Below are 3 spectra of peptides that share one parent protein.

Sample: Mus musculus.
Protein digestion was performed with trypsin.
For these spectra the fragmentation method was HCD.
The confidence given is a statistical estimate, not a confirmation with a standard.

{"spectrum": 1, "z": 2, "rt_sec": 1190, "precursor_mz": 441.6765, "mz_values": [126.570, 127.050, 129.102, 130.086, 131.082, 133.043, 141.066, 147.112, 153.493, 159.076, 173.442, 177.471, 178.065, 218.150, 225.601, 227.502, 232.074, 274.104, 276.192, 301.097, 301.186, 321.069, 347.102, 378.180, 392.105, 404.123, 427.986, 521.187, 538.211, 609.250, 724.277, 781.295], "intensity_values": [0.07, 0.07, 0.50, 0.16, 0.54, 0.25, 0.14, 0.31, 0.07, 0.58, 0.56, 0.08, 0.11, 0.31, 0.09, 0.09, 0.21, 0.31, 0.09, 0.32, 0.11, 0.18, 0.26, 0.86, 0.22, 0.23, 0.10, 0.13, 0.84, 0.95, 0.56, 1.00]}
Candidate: TGDAC[Carbamidomethyl]C[Carbamidomethyl]AK
Conf.: 99%
Also possible: n/a
Fragment assignments: 781.295 y(7), 609.250 y(5), 378.180 y(3), 538.211 y(4), 159.076 b(2), 724.277 y(6), 131.082 a(2), 129.102 y(1)-H2O, 274.104 b(3), 218.150 y(2), 147.112 y(1), 347.102 internal-DAC[Carbamidomethyl], 133.043 C(cam) immonium, 404.123 internal-GDAC[Carbamidomethyl], 392.105 internal-AC[Carbamidomethyl]C[Carbamidomethyl], 232.074 internal-AC[Carbamidomethyl], 321.069 internal-C[Carbamidomethyl]C[Carbamidomethyl], 130.086 y(1)-NH3, 141.066 b(2)-H2O, 521.187 y(4)-NH3

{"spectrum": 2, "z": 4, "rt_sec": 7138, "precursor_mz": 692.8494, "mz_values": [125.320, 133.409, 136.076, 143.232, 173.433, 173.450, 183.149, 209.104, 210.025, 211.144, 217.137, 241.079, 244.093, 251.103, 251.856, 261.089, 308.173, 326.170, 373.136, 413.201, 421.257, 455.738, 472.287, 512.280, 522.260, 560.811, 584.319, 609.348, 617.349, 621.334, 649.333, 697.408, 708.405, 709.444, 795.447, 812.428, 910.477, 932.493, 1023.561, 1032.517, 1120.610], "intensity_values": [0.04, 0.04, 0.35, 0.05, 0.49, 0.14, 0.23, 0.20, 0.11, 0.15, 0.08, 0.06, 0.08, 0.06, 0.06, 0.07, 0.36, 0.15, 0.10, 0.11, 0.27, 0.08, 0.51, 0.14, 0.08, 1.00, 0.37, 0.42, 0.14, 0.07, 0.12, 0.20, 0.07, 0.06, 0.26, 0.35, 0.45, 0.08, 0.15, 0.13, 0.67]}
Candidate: AHVLYIDYGNEEMIPIDSVHPLSR
Conf.: 99%
Also possible: n/a
Fragment assignments: 560.811 y(10) 2+, 1120.610 y(10), 472.287 y(4), 910.477 y(8), 609.348 y(5), 584.319 b(5), 308.173 b(3), 812.428 b(7), 136.076 Y immonium, 421.257 b(4), 795.447 y(7), 183.149 internal-IP-CO, 697.408 b(6), 209.104 b(2), 211.144 internal-IP, 1023.561 y(9), 326.170 internal-PID, 512.280 y(9) 2+, 617.349 y(11) 2+, 1032.517 b(9), 649.333 internal-PIDSVH, 413.201 internal-PIDS, 373.136 internal-NEE, 244.093 internal-NE, 455.738 y(8) 2+, 261.089 internal-EM

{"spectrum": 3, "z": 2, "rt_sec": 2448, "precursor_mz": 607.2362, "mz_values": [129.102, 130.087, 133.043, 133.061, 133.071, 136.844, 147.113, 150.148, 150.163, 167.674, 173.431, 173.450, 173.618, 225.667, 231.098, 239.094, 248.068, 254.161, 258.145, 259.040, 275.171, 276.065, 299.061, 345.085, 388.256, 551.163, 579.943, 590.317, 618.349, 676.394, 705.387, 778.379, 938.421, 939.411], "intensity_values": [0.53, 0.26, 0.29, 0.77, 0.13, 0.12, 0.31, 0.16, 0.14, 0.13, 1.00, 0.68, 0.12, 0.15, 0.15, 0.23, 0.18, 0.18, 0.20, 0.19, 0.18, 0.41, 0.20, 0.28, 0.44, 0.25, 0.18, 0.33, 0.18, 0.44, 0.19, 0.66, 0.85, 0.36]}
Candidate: DC[Carbamidomethyl]C[Carbamidomethyl]C[Carbamidomethyl]TELQK
Conf.: 99%
Also possible: n/a
Fragment assignments: 938.421 y(7), 778.379 y(6), 129.102 y(1)-H2O, 388.256 y(3), 276.065 b(2), 147.113 y(1), 133.043 C(cam) immonium, 130.087 y(1)-NH3, 551.163 internal-C[Carbamidomethyl]C[Carbamidomethyl]TE, 258.145 y(2)-NH3, 275.171 y(2), 618.349 y(5), 248.068 a(2)

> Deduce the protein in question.
Tudor domain-containing protein 1 (Tdrd1, Q99MV1).

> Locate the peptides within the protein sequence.
AHVLYIDYGNEEMIPIDSVHPLSR (339-362), TGDACCAK (985-992), DCCCTELQK (1133-1141).

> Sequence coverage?
They account for 41 of the protein's 1172 residues (3%).